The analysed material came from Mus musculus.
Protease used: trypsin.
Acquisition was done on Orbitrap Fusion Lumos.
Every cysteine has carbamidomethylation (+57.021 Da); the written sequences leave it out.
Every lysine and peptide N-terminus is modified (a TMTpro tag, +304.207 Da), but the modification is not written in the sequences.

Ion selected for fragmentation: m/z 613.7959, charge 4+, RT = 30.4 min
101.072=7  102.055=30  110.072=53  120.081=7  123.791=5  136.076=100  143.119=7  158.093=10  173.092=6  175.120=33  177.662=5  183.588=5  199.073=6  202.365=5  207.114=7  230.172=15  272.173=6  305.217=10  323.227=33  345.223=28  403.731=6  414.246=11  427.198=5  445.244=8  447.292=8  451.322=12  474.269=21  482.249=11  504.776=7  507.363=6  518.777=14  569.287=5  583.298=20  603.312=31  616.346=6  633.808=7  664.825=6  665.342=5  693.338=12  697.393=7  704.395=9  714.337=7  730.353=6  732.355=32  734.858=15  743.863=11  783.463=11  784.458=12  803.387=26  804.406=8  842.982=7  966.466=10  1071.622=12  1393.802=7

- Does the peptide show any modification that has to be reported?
  Negative.

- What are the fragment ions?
  175.120 y1
345.223 y3
474.269 y4
603.312 y5
732.355 y6
803.387 y7
966.466 y8
445.244 b6 2+
518.777 b7 2+
583.298 b8 2+
664.825 b9 2+
693.338 b10 2+
743.863 b11 2+
158.093 y1-NH3
714.337 y6-H2O
734.858 b11-H2O 2+
102.055 imm. E
110.072 imm. H
120.081 imm. F
136.076 imm. Y
305.217 whole tag

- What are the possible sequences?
  TTHSSAFEYGTYAEEEGLR
Confidence: near certain

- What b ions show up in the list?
  b6, b7, b8, b9, b10 and b11.

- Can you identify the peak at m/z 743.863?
  Ion: b11 2+. m/z: 743.863. Corresponds to the first 11 residues (TTHSSAFEYGT), charge 2+.

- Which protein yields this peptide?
  Immunoglobulin superfamily member 3 (Igsf3, Q6ZQA6), residues 733 to 751.